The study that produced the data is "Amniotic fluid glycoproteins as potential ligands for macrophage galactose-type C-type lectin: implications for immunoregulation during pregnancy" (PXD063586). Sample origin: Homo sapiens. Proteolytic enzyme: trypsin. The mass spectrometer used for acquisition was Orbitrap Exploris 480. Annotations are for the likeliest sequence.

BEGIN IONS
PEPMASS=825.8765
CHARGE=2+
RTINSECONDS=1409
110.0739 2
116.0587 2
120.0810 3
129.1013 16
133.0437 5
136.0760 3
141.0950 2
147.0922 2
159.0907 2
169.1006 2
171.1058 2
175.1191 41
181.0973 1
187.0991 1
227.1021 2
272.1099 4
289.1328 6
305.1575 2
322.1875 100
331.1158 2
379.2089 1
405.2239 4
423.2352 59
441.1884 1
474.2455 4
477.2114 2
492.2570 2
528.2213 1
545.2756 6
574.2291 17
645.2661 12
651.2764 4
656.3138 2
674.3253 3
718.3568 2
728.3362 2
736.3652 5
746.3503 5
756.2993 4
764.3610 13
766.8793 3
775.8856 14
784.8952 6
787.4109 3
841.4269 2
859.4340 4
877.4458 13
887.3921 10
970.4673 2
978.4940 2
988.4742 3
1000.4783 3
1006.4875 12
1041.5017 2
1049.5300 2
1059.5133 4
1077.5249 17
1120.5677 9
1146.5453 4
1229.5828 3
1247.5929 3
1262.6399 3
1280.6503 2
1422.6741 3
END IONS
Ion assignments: 120.0810: imm. F, 133.0437: imm. C(cam), 175.1191: y1, 272.1099: b2-NH3, 289.1328: b2, 305.1575: y2-NH3, 322.1875: y2, 405.2239: y3-H2O, 423.2352: y3, 477.2114: b4, 574.2291: y4, 645.2661: y5, 651.2764: b6, 736.3652: a7, 746.3503: b7-H2O, 756.2993: y6-H2O, 764.3610: b7, 859.4340: b8-H2O, 877.4458: b8, 887.3921: y7, 978.4940: a9, 988.4742: b9-H2O, 1000.4783: y8, 1006.4875: b9, 1049.5300: a10, 1059.5133: b10-H2O, 1077.5249: b10
Top hit: KC[Carbamidomethyl]STSSLLEAC[Trioxidation]TFR (90%)
Calculated monoisotopic mass: 1649.7389 Da
Error: -0.3 ppm
Bonds covered: 10 of 13
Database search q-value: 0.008
Protein match: Serotransferrin (TF, P02787)
Taxon: Homo sapiens
Observed mass: 1649.738 Da
Stretches of unproven order: K1-C2, S3-T4